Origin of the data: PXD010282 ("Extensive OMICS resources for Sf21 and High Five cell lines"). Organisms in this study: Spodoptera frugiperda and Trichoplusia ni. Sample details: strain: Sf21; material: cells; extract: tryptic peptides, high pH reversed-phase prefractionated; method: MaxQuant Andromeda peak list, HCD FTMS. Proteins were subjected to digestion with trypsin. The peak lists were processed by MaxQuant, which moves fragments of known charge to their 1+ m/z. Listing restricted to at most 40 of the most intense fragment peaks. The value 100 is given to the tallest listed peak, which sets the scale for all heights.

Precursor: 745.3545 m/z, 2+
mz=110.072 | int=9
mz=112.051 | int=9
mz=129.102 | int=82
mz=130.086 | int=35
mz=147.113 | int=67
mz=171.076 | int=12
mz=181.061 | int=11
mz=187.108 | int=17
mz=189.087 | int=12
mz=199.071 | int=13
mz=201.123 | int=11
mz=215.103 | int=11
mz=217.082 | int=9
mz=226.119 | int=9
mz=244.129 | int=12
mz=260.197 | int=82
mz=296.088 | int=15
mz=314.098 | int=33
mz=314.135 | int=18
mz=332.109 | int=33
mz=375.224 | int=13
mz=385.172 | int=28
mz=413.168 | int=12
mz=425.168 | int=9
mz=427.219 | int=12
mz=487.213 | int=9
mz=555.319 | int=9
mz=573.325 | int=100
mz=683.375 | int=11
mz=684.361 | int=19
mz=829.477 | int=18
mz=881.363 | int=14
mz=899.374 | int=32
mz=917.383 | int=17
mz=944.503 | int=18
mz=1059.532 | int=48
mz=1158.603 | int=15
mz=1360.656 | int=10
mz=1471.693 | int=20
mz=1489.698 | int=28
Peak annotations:
y1-H2O	129.102
y1-NH3	130.086
y1	147.113
int DV-CO	187.108
a2	189.087
b2-H2O	199.071
int DV	215.103
b2	217.082
int QP	226.119
int DK	244.129
y2	260.197
b3-H2O	314.098
int PTD	314.135
b3	332.109
y3	375.224
b4-H2O	413.168
int PTDL	427.219
int DDKQ	487.213
y5-H2O	555.319
y5	573.325
y6-H2O	683.375
y6-NH3	684.361
y7	829.477
b8-H2O	899.374
b8	917.383
y8	944.503
y9	1059.532
y10	1158.603
y12	1360.656
precursor	1489.698
Top candidate: ESDVDDKQPTDLK 99%
Molecular formula: C61H100N16O27 | Calculated mass: 1488.6944 Da | Error: +0.0 ppm | Bonds covered: 10 of 12 | Precursor neutral mass: 1488.694 Da | Order not fixed by the main ion series: K7-Q8, P9-T10